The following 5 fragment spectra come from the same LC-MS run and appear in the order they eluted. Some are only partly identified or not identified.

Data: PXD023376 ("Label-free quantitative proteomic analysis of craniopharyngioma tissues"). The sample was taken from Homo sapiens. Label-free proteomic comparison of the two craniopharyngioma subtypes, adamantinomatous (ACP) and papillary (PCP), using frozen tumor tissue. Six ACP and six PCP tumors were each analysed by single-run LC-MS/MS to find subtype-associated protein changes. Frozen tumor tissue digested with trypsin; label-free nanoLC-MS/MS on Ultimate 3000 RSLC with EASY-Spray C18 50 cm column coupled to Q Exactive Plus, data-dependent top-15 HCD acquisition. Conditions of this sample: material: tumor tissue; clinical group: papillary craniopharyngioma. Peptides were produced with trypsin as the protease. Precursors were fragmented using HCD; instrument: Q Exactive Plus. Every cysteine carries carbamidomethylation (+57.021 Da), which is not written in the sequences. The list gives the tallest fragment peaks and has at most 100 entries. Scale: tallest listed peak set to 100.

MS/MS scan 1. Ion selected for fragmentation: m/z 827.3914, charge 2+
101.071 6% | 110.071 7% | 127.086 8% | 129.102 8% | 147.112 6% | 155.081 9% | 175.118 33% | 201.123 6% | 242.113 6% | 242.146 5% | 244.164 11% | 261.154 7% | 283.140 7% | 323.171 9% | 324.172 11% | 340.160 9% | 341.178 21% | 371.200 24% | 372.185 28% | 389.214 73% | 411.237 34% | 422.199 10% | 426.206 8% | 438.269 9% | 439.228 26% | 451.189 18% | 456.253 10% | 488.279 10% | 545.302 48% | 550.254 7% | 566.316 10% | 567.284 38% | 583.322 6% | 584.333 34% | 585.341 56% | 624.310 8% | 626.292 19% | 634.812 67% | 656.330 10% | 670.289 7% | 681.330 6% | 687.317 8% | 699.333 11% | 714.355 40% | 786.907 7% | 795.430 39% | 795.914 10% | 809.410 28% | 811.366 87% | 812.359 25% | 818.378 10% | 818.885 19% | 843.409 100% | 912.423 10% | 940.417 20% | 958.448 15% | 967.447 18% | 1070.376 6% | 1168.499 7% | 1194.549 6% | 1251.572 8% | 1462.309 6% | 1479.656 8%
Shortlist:
  GAAGEPGRDGVPGGPGM[+15.9949]R (confidence 80%)
  GAAGEPGRDGVP[+15.9949]GGPGMR (confidence 5%)
Explained peaks for the leading candidate: 175.118 [y1] | 687.317 [y7] | 843.409 [y9] | 958.448 [y10] | 634.812 [y13²⁺] | 699.333 [y14²⁺] | 811.366 [b9] | 967.447 [b11] | 1479.656 [b17] | 670.289 [y7-NH3] | 940.417 [y10-H2O] | 1251.572 [y13-NH3] | 626.292 [y13-NH3²⁺] | 101.071 [a2] | 818.378 [p-H2O²⁺] | 818.885 [p-NH3²⁺] | 426.206 [PGRD internal]

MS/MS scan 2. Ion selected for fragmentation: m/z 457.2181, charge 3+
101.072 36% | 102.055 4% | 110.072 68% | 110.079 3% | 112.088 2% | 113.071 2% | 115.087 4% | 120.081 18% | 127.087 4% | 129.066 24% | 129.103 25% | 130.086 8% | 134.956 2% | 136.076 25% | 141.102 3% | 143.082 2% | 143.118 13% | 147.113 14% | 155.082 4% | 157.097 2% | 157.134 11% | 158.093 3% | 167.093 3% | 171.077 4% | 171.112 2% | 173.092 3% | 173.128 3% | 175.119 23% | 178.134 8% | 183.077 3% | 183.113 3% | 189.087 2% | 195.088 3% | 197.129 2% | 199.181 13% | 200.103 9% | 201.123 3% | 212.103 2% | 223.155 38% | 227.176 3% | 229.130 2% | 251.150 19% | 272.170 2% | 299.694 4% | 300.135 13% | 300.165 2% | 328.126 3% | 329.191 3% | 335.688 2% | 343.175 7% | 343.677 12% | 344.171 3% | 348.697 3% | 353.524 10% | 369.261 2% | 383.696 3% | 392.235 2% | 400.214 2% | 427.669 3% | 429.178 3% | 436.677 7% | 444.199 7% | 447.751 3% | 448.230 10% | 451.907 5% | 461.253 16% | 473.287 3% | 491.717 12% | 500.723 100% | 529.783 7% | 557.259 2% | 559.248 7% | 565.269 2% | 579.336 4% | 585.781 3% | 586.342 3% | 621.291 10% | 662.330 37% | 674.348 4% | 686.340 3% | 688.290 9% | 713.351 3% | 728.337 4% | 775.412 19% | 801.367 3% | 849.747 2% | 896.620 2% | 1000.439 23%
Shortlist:
  QAGIQM[+15.9949]YLCNR (confidence 75%)
Explained peaks: 175.119 [y1] | 1000.439 [y7] | 500.723 [y7²⁺] | 557.259 [y8²⁺] | 585.781 [y9²⁺] | 621.291 [y10²⁺] | 200.103 [b2] | 158.093 [y1-NH3] | 183.077 [b2-NH3] | 101.072 [a1] | 229.130 [a3] | 112.088 [R-NH3 immonium] | 136.076 [Y immonium]

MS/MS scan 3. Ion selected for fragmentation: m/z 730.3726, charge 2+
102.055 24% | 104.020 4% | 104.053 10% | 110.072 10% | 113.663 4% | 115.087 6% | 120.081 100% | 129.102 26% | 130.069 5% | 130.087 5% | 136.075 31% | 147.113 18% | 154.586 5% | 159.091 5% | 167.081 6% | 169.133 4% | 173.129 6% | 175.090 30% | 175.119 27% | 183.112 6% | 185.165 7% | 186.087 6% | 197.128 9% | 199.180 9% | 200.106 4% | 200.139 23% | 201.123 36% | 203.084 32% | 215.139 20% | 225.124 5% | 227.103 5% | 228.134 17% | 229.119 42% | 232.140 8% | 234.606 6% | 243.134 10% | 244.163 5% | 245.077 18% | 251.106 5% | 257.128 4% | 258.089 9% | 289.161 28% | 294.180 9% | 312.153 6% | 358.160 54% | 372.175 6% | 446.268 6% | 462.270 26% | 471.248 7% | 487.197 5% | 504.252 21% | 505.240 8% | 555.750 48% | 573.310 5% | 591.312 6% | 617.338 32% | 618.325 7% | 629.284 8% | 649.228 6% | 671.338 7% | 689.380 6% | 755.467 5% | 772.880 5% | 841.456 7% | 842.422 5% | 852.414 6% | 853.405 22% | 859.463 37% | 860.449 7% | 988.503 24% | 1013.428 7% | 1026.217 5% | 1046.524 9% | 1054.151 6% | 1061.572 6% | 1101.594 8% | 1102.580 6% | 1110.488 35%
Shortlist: not identified

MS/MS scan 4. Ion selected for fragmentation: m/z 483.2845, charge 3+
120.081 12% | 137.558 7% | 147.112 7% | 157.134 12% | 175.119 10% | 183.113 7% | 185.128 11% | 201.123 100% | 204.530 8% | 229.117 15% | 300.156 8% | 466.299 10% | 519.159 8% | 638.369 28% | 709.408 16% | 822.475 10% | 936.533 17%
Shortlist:
  DIALVNLANVLHR (confidence 95%)
Explained peaks: 175.119 [y1] | 638.369 [y5] | 709.408 [y6] | 936.533 [y8] | 229.117 [b2] | 300.156 [b3] | 201.123 [a2] | 157.134 [IA-CO internal] | 185.128 [IA internal]

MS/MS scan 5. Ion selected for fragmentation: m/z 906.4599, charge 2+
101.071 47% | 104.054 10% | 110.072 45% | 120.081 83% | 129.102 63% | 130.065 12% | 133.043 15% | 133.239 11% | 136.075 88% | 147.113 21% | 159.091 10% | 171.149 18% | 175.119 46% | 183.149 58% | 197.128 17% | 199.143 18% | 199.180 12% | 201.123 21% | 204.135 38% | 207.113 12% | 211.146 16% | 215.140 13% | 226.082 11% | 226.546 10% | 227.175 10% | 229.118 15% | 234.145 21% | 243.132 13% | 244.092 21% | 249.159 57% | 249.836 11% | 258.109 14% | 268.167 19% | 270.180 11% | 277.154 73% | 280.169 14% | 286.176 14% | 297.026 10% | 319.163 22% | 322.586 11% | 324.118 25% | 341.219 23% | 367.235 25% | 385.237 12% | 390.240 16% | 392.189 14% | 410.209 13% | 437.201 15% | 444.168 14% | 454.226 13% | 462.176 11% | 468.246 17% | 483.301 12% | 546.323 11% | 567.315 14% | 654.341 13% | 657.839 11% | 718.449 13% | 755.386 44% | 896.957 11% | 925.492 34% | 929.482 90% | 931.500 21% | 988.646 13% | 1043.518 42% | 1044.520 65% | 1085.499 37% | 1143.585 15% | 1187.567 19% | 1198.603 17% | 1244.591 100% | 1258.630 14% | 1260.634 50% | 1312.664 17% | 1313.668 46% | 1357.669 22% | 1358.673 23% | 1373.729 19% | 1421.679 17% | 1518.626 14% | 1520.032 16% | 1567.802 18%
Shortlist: no reliable match